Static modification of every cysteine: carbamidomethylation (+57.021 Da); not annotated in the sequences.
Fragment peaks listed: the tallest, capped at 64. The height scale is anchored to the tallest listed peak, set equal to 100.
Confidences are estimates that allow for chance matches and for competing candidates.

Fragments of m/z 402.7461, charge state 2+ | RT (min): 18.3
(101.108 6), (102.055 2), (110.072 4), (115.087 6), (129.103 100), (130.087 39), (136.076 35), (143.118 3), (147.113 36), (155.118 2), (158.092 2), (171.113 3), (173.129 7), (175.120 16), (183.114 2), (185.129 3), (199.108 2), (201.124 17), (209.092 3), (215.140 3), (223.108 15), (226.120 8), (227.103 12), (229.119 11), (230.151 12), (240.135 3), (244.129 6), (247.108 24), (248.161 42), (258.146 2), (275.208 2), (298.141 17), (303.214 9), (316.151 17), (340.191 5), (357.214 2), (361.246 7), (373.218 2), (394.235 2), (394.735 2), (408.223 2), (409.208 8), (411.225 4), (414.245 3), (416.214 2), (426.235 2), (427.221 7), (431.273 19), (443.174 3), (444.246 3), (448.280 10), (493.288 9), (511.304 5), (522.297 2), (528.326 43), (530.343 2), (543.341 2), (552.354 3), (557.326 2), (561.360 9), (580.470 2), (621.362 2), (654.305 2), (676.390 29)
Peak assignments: 147.11 [y1 +K], 248.16 [y2 +T], 361.25 [y3 +I], 448.28 [y4 +S], 561.36 [y5 +L], 676.39 [y6 +D], 244.13 [b2 +KD], 357.21 [b3 +L], 444.25 [b4 +S], 557.33 [b5 +I], 129.10 [y1-H2O], 130.09 [y1-NH3], 230.15 [y2-H2O], 226.12 [b2-H2O], 227.10 [b2-NH3], 340.19 [b3-NH3], 426.24 [b4-H2O], 427.22 [b4-NH3], 101.11 [a1], 394.24 [parent-NH3++], 298.14 [internal DLS-H2O], 316.15 [internal DLS]
Top hit: KDLSITK (highly likely) or KDLSLTK (less likely)
These differ only by I and L, which have the same mass.
Modifications: none
Chemical formula: C35H65N9O12
Monoisotopic mass: 803.4753 Da
Mass error: +3.0 ppm
Backbone bonds with an ion: 6 of 6
Order not fixed by the main ion series: none

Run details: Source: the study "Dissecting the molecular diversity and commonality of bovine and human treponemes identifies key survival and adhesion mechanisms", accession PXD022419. Experimental condition: material: cell pellet. The proteins underwent trypsin digestion. The measurements were made on Q Exactive.